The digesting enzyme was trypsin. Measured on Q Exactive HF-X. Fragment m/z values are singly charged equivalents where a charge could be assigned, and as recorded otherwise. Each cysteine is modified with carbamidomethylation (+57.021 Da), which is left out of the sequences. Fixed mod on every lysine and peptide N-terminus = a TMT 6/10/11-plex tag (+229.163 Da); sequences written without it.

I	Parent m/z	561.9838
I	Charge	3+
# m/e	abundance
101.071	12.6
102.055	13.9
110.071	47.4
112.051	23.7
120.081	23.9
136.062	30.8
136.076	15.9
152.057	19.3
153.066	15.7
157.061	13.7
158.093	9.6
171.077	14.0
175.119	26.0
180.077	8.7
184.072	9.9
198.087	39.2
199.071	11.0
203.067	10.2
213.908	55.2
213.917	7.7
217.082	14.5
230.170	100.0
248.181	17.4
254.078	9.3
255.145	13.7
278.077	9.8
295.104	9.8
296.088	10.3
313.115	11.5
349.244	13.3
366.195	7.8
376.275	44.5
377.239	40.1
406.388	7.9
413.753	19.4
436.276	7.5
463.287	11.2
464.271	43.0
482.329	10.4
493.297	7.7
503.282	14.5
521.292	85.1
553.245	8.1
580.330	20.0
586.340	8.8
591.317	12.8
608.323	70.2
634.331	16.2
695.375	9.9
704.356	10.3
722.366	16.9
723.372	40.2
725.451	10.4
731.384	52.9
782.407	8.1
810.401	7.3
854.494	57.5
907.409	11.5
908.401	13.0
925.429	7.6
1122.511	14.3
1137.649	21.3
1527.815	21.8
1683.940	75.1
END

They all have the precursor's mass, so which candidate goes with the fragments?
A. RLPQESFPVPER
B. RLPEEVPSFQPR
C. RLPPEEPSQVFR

RLPEEVPSFQPR, candidate B. In terms of matched b and y ions, the counts are 1 for A, 7 for B and 1 for C.

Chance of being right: 0.99
What each peak is:
m/z 175.119: y1
m/z 634.331: y5
m/z 731.384: y6
m/z 366.195: y6^2+
m/z 725.451: b4
m/z 854.494: b5
m/z 1137.649: b8
m/z 158.093: y1-17
m/z 255.145: y2-17
m/z 482.329: b2-17
m/z 1683.940: precursor
m/z 101.071: imm Q
m/z 102.055: imm E
m/z 120.081: imm F
m/z 230.170: cleaved tag